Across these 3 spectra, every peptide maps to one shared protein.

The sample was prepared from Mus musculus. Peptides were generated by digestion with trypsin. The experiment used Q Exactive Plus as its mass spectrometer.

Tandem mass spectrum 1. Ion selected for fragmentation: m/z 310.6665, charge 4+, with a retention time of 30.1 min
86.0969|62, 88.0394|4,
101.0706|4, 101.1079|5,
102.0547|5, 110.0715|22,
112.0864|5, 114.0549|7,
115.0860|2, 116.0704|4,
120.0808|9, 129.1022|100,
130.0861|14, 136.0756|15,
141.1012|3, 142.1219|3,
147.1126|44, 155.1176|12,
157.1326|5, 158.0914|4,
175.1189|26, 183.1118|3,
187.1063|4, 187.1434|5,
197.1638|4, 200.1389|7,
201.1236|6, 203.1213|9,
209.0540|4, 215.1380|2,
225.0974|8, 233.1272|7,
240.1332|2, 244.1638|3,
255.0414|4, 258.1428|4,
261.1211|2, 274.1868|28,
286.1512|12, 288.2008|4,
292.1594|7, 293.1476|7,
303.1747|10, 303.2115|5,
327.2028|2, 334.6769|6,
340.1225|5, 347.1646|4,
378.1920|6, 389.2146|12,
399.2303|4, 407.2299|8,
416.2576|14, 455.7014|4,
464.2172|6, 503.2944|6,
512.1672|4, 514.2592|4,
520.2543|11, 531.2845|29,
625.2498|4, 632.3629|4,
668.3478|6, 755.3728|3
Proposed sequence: AKLGDSHDLQR (very high, 99%)
Fragment annotation:
- immonium L/I, 86.0969
- immonium D, 88.0394
- immonium Q, 101.0706
- immonium K, 101.1079
- immonium H, 110.0715
- immonium R-NH3, 112.0864
- y1-NH3, 158.0914
- y1, 175.1189
- b2-NH3, 183.1118
- b2, 200.1389
- y2-NH3, 286.1512
- y2, 303.1747
- y5^2+, 334.6769
- int DSH, 340.1225
- y6^2+, 378.1920
- y3-NH3, 399.2303
- y3, 416.2576
- y8-NH3^2+, 455.7014
- y8^2+, 464.2172
- y4-NH3, 514.2592
- y4, 531.2845
- y5, 668.3478
- y6, 755.3728

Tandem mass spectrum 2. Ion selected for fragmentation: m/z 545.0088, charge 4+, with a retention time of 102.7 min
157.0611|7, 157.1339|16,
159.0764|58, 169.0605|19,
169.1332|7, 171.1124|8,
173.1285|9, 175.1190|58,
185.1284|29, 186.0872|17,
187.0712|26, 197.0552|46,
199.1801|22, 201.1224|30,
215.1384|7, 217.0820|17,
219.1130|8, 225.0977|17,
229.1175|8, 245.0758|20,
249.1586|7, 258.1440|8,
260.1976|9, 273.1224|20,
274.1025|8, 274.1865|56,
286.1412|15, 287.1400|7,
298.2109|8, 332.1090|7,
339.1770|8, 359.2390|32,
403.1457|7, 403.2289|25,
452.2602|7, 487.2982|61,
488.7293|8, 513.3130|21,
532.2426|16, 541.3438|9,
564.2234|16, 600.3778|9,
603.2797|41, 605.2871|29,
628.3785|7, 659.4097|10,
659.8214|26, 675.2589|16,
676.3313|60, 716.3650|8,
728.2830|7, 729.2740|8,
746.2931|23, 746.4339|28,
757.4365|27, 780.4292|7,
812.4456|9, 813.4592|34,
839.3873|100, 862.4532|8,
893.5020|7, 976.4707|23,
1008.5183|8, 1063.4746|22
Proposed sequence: SADESGQALLAASHYASDEVR (very high, 99%)
Fragment annotation:
- int AL-CO, 157.1339
- b2, 159.0764
- y1, 175.1190
- int AL, 185.1284
- int GQ, 186.0872
- int AD, 187.0712
- int EV-CO, 201.1224
- int ES, 217.0820
- int SH, 225.0977
- int EV, 229.1175
- int DE, 245.0758
- b3, 274.1025
- y2, 274.1865
- int ALL, 298.2109
- int DES, 332.1090
- b4, 403.1457
- y3, 403.2289
- y8^2+, 488.7293
- y9^2+, 532.2426
- y11^2+, 603.2797
- y5, 605.2871
- y12^2+, 659.8214
- b7, 675.2589
- y6, 676.3313
- y13^2+, 716.3650
- b8-H2O, 728.2830
- b8-NH3, 729.2740
- b8, 746.2931
- y7, 839.3873
- y9, 1063.4746

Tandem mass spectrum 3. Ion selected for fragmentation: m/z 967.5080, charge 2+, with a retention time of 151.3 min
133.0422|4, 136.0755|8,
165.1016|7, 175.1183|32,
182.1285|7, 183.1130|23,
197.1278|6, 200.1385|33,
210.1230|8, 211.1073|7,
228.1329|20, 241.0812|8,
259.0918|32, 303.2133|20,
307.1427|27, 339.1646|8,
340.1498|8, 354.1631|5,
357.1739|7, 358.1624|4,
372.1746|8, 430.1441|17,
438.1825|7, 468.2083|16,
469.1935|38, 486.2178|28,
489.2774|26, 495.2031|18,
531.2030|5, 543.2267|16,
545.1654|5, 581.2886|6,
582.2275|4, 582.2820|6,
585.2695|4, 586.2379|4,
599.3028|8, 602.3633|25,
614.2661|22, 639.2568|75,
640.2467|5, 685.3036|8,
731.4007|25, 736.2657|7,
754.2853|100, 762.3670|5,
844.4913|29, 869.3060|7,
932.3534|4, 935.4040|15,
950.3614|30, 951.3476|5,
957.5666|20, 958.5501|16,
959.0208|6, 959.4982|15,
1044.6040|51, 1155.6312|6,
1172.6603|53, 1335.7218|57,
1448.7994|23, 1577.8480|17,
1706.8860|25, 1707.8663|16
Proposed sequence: QVEELYQSLLELGEKR (high, 90%)
Fragment annotation:
- immonium Y, 136.0755
- y1, 175.1183
- a2, 200.1385
- b2-H2O, 210.1230
- b2-NH3, 211.1073
- b2, 228.1329
- int EE-H2O, 241.0812
- int EE, 259.0918
- y2, 303.2133
- b3-H2O, 339.1646
- b3-NH3, 340.1498
- int EEL-H2O, 354.1631
- b3, 357.1739
- int VEE, 358.1624
- int EEL, 372.1746
- b4-H2O, 468.2083
- b4-NH3, 469.1935
- b4, 486.2178
- y4, 489.2774
- b5-H2O, 581.2886
- b5-NH3, 582.2820
- b5, 599.3028
- y5, 602.3633
- y6, 731.4007
- b6, 762.3670
- y7, 844.4913
- y8, 957.5666
- y9, 1044.6040
- y10-NH3, 1155.6312
- y10, 1172.6603
- y11, 1335.7218
- y12, 1448.7994
- y13, 1577.8480
- y14, 1706.8860

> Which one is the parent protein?
Spectrin alpha chain, non-erythrocytic 1 (Sptan1, P16546).